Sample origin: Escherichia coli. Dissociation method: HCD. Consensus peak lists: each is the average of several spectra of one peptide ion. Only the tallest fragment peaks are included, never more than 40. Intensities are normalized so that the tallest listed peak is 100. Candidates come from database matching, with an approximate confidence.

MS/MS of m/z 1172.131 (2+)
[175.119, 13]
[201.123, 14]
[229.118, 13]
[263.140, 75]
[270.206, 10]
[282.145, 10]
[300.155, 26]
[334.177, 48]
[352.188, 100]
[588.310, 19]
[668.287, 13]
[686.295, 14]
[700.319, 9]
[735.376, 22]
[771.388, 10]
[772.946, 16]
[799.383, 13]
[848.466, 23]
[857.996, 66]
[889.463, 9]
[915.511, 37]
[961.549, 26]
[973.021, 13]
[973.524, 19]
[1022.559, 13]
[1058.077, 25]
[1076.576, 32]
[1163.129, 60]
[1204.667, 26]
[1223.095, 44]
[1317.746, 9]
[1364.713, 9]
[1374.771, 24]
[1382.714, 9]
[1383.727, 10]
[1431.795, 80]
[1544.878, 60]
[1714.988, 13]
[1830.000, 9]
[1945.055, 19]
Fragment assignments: 175.119: y1 +R, 588.310: y6, 735.376: y7 +F, 848.466: y8 +L, 961.549: y9 +I, 1076.576: y10 +D, 1204.667: y11 +K, 1317.746: y12 +L, 1374.771: y13 +G, 1431.795: y14 +G, 1544.878: y15 +L, 772.946: y15^2, 1714.988: y17 +GI, 857.996: y17^2, 1830.000: y18 +D, 915.511: y18^2, 1945.055: y19 +D, 973.021: y19^2, 1022.559: y20^2 +V, 1058.077: y21^2 +A, 229.118: b2 +EV, 300.155: b3 +A, 686.295: b7, 799.383: b8 +I, 1382.714: b14, 282.145: b3-H2O, 668.287: b7-H2O, 1364.713: b14-H2O, 201.123: a2, 771.388: a8, 1163.129: parent-H2O^2, 973.524: y19^2 iso1, 1383.727: b14 iso1
Suggested sequence: EVAVDDGILGGLKDILFGTTGPR (0.99)
Modifications: none
Molecular formula: C104H171N27O34
Monoisotopic mass: 2342.2482 Da
Backbone bonds with an ion: 17 of 22
From protein: Uncharacterized protein YjgR (yjgR, P39342)
Taxon: Escherichia coli
Order not shown by the fragments: E1-V2, G18-P22